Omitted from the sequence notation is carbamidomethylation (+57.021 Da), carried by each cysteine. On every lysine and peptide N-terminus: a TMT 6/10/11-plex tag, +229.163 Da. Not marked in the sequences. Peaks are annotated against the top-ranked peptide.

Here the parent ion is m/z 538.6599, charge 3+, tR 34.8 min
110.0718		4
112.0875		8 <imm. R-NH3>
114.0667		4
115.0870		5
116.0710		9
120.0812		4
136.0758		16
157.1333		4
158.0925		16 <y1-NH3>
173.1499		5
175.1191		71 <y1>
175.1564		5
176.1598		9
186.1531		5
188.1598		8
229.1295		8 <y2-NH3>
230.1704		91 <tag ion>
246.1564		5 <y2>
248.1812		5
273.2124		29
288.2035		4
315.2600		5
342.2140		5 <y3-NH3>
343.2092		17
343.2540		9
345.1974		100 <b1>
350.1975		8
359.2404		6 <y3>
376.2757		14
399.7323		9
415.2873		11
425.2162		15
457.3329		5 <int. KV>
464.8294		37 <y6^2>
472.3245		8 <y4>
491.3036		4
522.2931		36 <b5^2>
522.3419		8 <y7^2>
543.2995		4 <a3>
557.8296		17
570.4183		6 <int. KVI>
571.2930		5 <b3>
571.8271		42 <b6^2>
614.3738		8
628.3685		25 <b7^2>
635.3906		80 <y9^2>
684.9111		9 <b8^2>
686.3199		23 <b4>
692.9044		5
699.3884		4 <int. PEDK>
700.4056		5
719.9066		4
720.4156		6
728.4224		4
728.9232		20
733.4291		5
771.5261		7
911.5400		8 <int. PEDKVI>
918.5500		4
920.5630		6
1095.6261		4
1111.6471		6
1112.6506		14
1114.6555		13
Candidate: DPEDKVILAR (confident, 99%)
Modifications: only the fixed ones
Elemental formula: C66[13C]8H126N16[15N]2O21
Error: +1.5 ppm
Matched intensity: 65%
Bonds covered: 8 of 9
Protein: Transmembrane emp24 domain-containing protein 9 (Tmed9, Q99KF1)
Species: Mus musculus
Precursor neutral mass: 1612.958 Da
Order taken from the database: P2-E3

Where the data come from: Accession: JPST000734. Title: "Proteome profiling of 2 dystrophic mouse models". The sample under study is from Mus musculus. Conditions of this sample: strain: C57BL/6 background; material: tibialis anterior muscle; health: mixed: healthy and Duchenne muscular dystrophy models; time: 80 weeks of age; multiplexed genotypes: wild type, mdx, mdx52 (3 mice each); fraction: IEF fraction 48. The peptides come from proteins digested with trypsin. Instrument: Q Exactive, HCD.